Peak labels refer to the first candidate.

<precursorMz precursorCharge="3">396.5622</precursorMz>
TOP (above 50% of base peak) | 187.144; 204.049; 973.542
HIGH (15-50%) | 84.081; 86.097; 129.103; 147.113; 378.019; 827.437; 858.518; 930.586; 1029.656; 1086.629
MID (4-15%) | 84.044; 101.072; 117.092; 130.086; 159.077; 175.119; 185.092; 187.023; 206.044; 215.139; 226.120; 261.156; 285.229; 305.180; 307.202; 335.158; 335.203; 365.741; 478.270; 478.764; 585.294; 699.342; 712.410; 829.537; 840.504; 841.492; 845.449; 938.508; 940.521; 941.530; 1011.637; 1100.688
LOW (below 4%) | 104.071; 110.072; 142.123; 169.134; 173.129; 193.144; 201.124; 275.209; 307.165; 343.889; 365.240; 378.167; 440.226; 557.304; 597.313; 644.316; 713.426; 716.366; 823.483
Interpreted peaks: y_1 +K at 147.113; y_2 +K at 275.209; y_6++ at 365.240; y_7 +E at 858.518; y_8 +D at 973.542; y_9 +I at 1086.629; b_2 +TI at 215.139; y_1-H2O at 129.103; y_1-NH3 at 130.086; y_7-H2O at 840.504; y_7-NH3 at 841.492; y_8-H2O++ at 478.270; y_8-NH3++ at 478.764; a_2 at 187.144; imm(E-H2O) at 84.044; imm(K-NH3) at 84.081; imm(L/I) at 86.097
Interpretation: TIDERAINKK
How sure: very high
Competing matches: nothing close
PTMs: none | Precursor error: -1.9 ppm | Share of listed intensity explained: 47% | Bond coverage: 6 of 9 | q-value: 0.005 | Neutral mass: 1186.665 Da | Stretches of unproven order: R5-N8

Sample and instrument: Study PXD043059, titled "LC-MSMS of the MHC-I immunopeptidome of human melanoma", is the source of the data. organism=Homo sapiens. The sample: extract: MHC class I immunoprecipitated peptides. Prep note: protease digestion skipped. Acquisition was done on orbitrap.